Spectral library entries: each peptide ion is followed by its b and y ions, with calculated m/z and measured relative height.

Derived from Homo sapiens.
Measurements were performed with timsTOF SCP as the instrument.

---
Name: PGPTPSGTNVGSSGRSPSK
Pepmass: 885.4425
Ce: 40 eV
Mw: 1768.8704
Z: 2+
ions:
- [695.336, 100, "b8"]
- [862.438, 76, "y9"]
- [961.506, 72, "y10"]
- [353.182, 71, "b4"]
- [450.235, 58, "b5"]
- [1417.703, 39, "y15"]
- [1320.650, 38, "y14"]
- [908.447, 8, "b10"]

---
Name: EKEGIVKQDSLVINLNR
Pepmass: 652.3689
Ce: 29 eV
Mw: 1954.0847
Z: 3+
ions:
- [364.724, 100, "y6²⁺"]
- [663.867, 78, "b12²⁺"]
- [650.373, 68, "y11²⁺"]
- [849.481, 64, "y15²⁺"]
- [614.333, 61, "b11²⁺"]
- [402.246, 58, "y3"]
- [629.373, 58, "y5"]
- [784.960, 54, "y14²⁺"]
- [728.441, 53, "y6"]
- [516.289, 48, "y4"]
- [557.293, 44, "b5"]
- [841.525, 40, "y7"]
- [656.361, 37, "b6"]
- [720.409, 27, "b13²⁺"]
- [1043.584, 26, "y9"]
- [699.907, 17, "y12²⁺"]
- [928.557, 6, "y8"]

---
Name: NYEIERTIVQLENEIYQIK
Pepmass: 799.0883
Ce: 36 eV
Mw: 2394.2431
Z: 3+
ions:
- [623.825, 100, "b10²⁺"]
- [551.319, 76, "y4"]
- [680.367, 73, "b11²⁺"]
- [510.261, 69, "b8²⁺"]
- [260.197, 66, "y2"]
- [866.431, 59, "b14²⁺"]
- [649.283, 58, "b5"]
- [938.512, 54, "y15²⁺"]
- [388.255, 50, "y3"]
- [1059.576, 50, "y17²⁺"]
- [1118.584, 40, "b9"]
- [407.156, 39, "b3"]
- [1019.516, 36, "b8"]
- [907.488, 31, "y7"]
- [664.403, 25, "y5"]
- [1036.531, 24, "y8"]

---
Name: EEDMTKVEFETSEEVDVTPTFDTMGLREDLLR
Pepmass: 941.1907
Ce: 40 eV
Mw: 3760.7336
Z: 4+
ions:
- [832.427, 100, "y14²⁺"]
- [670.290, 98, "b11²⁺"]
- [842.848, 91, "b14²⁺"]
- [1212.092, 89, "y21²⁺"]
- [259.092, 81, "b2"]
- [989.999, 80, "y17²⁺"]
- [932.485, 65, "y16²⁺"]
- [999.430, 64, "b17²⁺"]
- [882.951, 61, "y15²⁺"]
- [1039.533, 60, "y18²⁺"]
- [619.766, 45, "b10²⁺"]
- [505.160, 40, "b4"]
- [1109.482, 31, "b9"]
- [1104.054, 29, "y19²⁺"]
- [1238.525, 25, "b10"]
- [949.896, 19, "b16²⁺"]
- [606.208, 16, "b5"]
- [555.245, 6, "b9²⁺"]

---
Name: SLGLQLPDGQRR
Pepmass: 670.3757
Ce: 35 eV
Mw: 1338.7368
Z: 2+
ions:
- [516.300, 100, "y4"]
- [258.145, 84, "b3"]
- [631.327, 67, "y5"]
- [728.380, 64, "y6"]
- [824.451, 64, "b8"]
- [371.229, 62, "b4"]
- [612.372, 45, "b6"]
- [969.522, 40, "y8"]
- [499.287, 25, "b5"]

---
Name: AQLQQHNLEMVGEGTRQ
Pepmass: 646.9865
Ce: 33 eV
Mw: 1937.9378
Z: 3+
ions:
- [647.311, 100, "y6"]
- [410.707, 65, "b7²⁺"]
- [467.249, 58, "b8²⁺"]
- [531.770, 58, "b9²⁺"]
- [439.213, 58, "y8²⁺"]
- [877.420, 57, "y8"]
- [746.379, 57, "y7"]
- [749.857, 57, "y13²⁺"]
- [404.225, 53, "y3"]
- [813.886, 41, "y14²⁺"]
- [461.247, 28, "y4"]
- [1062.533, 21, "b9"]

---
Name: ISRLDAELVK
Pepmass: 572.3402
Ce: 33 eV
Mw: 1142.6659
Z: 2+
ions:
- [785.415, 100, "b7"]
- [898.499, 98, "b8"]
- [559.345, 94, "y5"]
- [359.265, 71, "y3"]
- [787.456, 67, "y7"]
- [488.308, 60, "y4"]
- [656.373, 60, "b6"]
- [943.557, 56, "y8"]
- [357.224, 54, "b3"]
- [1030.589, 51, "y9"]
- [997.568, 26, "b9"]
- [585.336, 24, "b5"]

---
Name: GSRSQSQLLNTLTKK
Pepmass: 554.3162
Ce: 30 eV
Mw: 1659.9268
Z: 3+
ions:
- [366.175, 100, "b7²⁺"]
- [573.348, 96, "y10²⁺"]
- [409.261, 89, "y7²⁺"]
- [489.340, 84, "y4"]
- [930.598, 67, "y8"]
- [844.427, 51, "b8"]
- [704.430, 40, "y6"]
- [731.343, 35, "b7"]
- [817.514, 7, "y7"]

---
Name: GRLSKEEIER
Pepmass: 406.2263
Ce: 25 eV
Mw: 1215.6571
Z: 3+
ions:
- [546.288, 100, "y4"]
- [542.341, 78, "b5"]
- [417.246, 59, "y3"]
- [457.259, 51, "b8²⁺"]
- [414.246, 47, "b4"]
- [209.126, 45, "y3²⁺"]
- [304.162, 44, "y2"]
- [400.717, 38, "b7²⁺"]
- [327.214, 36, "b3"]
- [336.195, 35, "b6²⁺"]
- [675.331, 35, "y5"]
- [671.383, 34, "b6"]
- [800.426, 30, "b7"]
- [890.458, 27, "y7"]
- [502.275, 8, "y8²⁺"]

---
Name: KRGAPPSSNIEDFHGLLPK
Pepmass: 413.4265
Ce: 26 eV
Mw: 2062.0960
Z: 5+
ions:
- [255.661, 100, "b5²⁺"]
- [448.241, 93, "b9²⁺"]
- [781.432, 71, "b8"]
- [528.280, 65, "y9²⁺"]
- [527.355, 53, "y5"]
- [244.166, 52, "y2"]
- [413.262, 50, "b4"]
- [357.250, 40, "y3"]
- [332.711, 39, "y6²⁺"]
- [510.315, 32, "b5"]
- [664.414, 26, "y6"]